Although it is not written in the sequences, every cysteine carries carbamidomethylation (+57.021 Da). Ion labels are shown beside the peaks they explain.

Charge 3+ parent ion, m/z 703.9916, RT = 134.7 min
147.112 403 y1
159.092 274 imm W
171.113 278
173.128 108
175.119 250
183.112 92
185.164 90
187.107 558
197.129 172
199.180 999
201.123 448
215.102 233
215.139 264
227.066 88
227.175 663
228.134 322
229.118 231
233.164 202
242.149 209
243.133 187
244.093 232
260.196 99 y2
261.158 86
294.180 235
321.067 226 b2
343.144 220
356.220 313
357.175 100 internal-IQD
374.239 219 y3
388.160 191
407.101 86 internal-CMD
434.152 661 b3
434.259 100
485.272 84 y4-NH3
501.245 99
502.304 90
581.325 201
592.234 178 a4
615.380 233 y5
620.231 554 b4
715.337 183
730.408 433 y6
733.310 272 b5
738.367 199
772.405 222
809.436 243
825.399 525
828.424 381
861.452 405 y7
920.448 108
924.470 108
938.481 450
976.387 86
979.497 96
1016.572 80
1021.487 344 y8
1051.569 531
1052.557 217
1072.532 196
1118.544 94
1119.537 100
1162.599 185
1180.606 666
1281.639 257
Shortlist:
- CCLWIQDLCMDLQNLK, probability 0.99
Calculated mass: 2108.9516 Da
Precursor error: +0.7 ppm
Matched intensity: 27%
Protein: Adenylosuccinate lyase (ADSL, P30566)
Residues: 172-187
Organism: Homo sapiens
Precursor neutral mass: 2108.953 Da

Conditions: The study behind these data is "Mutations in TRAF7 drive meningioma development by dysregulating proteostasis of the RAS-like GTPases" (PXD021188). Source species: Homo sapiens. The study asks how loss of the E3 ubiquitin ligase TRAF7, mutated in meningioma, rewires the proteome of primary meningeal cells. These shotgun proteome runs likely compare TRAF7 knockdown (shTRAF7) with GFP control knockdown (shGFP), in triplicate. Sample details: material: primary meningeal cells; extract: tryptic digest, total proteome. Protease for the digest: trypsin. Note that the instrument was Q Exactive HF.